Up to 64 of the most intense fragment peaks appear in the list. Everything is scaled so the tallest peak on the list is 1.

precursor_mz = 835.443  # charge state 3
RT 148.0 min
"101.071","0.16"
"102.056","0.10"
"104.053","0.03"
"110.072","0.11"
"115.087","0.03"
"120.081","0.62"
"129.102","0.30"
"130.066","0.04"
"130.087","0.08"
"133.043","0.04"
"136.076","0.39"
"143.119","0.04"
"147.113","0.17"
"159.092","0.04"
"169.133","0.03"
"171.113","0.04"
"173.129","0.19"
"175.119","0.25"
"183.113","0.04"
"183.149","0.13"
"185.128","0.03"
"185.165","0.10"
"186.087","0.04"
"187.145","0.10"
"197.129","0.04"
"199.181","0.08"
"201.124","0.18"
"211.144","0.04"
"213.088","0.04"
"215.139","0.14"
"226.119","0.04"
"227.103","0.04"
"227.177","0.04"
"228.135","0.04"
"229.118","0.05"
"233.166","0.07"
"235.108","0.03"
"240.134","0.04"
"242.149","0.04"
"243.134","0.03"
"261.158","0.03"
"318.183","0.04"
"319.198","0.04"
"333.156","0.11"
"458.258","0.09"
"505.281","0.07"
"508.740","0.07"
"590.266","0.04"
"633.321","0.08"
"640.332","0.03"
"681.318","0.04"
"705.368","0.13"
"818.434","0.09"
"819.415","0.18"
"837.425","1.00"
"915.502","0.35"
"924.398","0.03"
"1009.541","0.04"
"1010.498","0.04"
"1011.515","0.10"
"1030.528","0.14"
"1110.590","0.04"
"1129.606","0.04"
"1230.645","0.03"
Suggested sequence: KELLSSLTEC[Carbamidomethyl]LTVDPLSASVWR (90%)
Molecular formula: C110H182N28O36S
Source protein: Transmembrane protein 214 (TMEM214, Q6NUQ4)
Location: 383-404
Species: Homo sapiens
Measured neutral mass: 2503.307 Da
Order not fixed by the main ion series: K1-L11, P15-L16, S17-W21
Fragment annotation:
"101.071","0.16" ?
"102.056","0.10" E immonium
"104.053","0.03" ?
"110.072","0.11" ?
"115.087","0.03" ?
"120.081","0.62" ?
"129.102","0.30" ?
"130.066","0.04" ?
"130.087","0.08" ?
"133.043","0.04" C(cam) immonium
"136.076","0.39" ?
"143.119","0.04" ?
"147.113","0.17" ?
"159.092","0.04" W immonium
"169.133","0.03" ?
"171.113","0.04" ?
"173.129","0.19" ?
"175.119","0.25" y1
"183.113","0.04" ?
"183.149","0.13" ?
"185.128","0.03" ?
"185.165","0.10" ?
"186.087","0.04" ?
"187.145","0.10" ?
"197.129","0.04" ?
"199.181","0.08" ?
"201.124","0.18" ?
"211.144","0.04" ?
"213.088","0.04" ?
"215.139","0.14" ?
"226.119","0.04" ?
"227.103","0.04" ?
"227.177","0.04" ?
"228.135","0.04" ?
"229.118","0.05" ?
"233.166","0.07" ?
"235.108","0.03" ?
"240.134","0.04" b2-H2O
"242.149","0.04" ?
"243.134","0.03" ?
"261.158","0.03" ?
"318.183","0.04" ?
"319.198","0.04" ?
"333.156","0.11" ?
"458.258","0.09" y8^2+
"505.281","0.07" ?
"508.740","0.07" ?
"590.266","0.04" ?
"633.321","0.08" ?
"640.332","0.03" ?
"681.318","0.04" ?
"705.368","0.13" y6
"818.434","0.09" ?
"819.415","0.18" ?
"837.425","1.00" ?
"915.502","0.35" y8
"924.398","0.03" ?
"1009.541","0.04" ?
"1010.498","0.04" ?
"1011.515","0.10" ?
"1030.528","0.14" y9
"1110.590","0.04" ?
"1129.606","0.04" y10
"1230.645","0.03" y11

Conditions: The origin of the sample is Homo sapiens. The sample: strain: primary erythroid progenitor (CFU-E) cells; material: whole cell lysate; clinical group: healthy donor; treatment: unstimulated, growth factor deprived; method: label-free LC-MS/MS, Q Exactive. The protein sample was treated with trypsin for digestion. Frag. method: HCD.